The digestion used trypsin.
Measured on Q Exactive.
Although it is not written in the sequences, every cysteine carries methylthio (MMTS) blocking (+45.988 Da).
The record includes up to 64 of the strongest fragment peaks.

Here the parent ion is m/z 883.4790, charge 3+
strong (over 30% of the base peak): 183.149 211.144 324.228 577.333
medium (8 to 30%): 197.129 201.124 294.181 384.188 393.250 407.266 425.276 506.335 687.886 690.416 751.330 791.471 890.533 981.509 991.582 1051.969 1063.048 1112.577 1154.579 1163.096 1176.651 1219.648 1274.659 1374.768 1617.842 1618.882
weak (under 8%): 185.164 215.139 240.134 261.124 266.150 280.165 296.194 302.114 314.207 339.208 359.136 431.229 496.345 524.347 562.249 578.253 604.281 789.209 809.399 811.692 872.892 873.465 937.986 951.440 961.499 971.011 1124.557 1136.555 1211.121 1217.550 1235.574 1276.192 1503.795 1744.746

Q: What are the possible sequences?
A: PLITVYSEKNEPTGQTVTLPSVFK [99%]

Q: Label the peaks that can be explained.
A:
* 211.144 = b2
* 577.333 = y5
* 183.149 = a2
* 324.228 = b3
* 791.471 = y7
* 1374.768 = y13
* 1063.048 = y19^2
* 407.266 = b4-H2O
* 1163.096 = y21^2
* 1219.648 = y22^2
* 294.181 = y2
* 506.335 = b5-H2O
* 991.582 = y9
* 890.533 = y8
* 690.416 = y6
* 981.509 = y18^2
* 425.276 = b4
* 1112.577 = y20^2
* 1274.659 = b11
* 393.250 = y3
* 1154.579 = y21-NH3^2
* 1176.651 = y11
* 687.886 = y13^2
* 197.129 = y3^2
* 201.124 = int(TV)
* 1617.842 = y15
* 384.188 = int(PTGQ)
* 1276.192 = y23^2
* 215.139 = int(IT)
* 1211.121 = y22-NH3^2
* 1503.795 = y14
* 524.347 = b5
* 431.229 = int(PSVF)
* 873.465 = y16^2
* 971.011 = b18-H2O^2
* 314.207 = int(ITV)
* 937.986 = y17^2
* 280.165 = y5-H2O^2
* 296.194 = int(ITV-H2O)

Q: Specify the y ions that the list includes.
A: y2, y3, y5, y6, y7, y8, y9, y11, y13, y14, y15, y16, y17, y18, y19, y20, y21, y22 and y23.